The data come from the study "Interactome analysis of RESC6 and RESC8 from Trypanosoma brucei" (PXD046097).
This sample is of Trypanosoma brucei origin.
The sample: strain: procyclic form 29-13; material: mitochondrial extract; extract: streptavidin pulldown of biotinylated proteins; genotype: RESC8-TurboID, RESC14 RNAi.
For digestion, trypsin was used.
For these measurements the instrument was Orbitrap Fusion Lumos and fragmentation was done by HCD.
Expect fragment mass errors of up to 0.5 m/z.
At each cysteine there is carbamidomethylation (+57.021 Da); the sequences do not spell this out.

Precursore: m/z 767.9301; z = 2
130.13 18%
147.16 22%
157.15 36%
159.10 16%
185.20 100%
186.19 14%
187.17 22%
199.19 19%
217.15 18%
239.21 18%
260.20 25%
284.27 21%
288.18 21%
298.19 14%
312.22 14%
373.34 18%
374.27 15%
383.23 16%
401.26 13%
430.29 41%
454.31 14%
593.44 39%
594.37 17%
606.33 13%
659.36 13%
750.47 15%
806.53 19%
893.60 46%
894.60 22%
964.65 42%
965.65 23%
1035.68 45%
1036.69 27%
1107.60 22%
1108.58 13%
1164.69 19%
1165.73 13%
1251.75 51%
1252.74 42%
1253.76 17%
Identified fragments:
147.16 → y1 +K
260.20 → y2 +L
373.34 → y3 +L
430.29 → y4 +G
593.44 → y5 +Y
806.53 → y7 +NV
893.60 → y8 +S
964.65 → y9 +A
1035.68 → y10 +A
1164.69 → y11 +E
1251.75 → y12 +S
185.20 → b2 +LA
284.27 → b3 +V
130.13 → y1-17
157.15 → a2
594.37 → y5 isotope
894.60 → y8 isotope
965.65 → y9 isotope
1036.69 → y10 isotope
1165.73 → y11 isotope
1252.74 → y12 isotope
Interpretation: LAVSEAASNVYGLLK
Posterior probability: 99%
Formula: C69H115N17O22; Precursor error: +3.5 ppm; Bond coverage: 12 of 14; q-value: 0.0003; Protein match: Carnitine O-acetyltransferase, mitochondrial (Tb03.28C22.510, Q57WC6); Residues: 601-615; Protein's organism: Trypanosoma brucei; Precursor neutral mass: 1533.846 Da